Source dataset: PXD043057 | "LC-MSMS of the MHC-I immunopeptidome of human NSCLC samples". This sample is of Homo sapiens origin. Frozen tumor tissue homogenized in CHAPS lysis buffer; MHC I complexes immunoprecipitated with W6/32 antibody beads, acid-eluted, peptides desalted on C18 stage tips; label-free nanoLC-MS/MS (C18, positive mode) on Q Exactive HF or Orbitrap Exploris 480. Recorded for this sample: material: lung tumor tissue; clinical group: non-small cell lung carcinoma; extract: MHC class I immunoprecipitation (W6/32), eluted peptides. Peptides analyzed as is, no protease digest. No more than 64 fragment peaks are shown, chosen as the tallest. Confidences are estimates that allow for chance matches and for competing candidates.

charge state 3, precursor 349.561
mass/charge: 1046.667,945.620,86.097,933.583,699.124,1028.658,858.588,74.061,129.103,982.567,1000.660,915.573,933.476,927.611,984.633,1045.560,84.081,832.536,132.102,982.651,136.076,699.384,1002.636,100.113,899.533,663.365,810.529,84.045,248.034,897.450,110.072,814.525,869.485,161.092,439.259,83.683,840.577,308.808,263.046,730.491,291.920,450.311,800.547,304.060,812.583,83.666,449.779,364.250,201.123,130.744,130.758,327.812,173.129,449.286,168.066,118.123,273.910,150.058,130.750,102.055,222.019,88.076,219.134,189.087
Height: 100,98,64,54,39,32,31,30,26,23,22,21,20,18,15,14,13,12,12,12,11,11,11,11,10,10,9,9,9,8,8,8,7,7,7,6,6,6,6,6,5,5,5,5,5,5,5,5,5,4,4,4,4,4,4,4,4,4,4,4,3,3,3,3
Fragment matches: y1 = 132.102, y2 = 219.134, y6 = 730.491, y7 = 858.588, y8 = 945.620, b2 = 189.087, b8 = 915.573, y2-H2O = 201.123, y7-H2O = 840.577, y8-H2O = 927.611, b7-H2O = 810.529, b8-H2O²⁺ = 449.286, b8-NH3²⁺ = 449.779, a1 = 74.061, a2 = 161.092, precursor = 1046.667, immonium K-NH3 = 84.081, immonium L/I = 86.097
Candidate: TSKKRKVSL [99%]
Mods: none | Elemental formula: C45H87N15O13 | Calculated mass: 1045.6608 Da | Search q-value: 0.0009 | Precursor neutral mass: 1045.661 Da | Order not shown by the fragments: K4-V7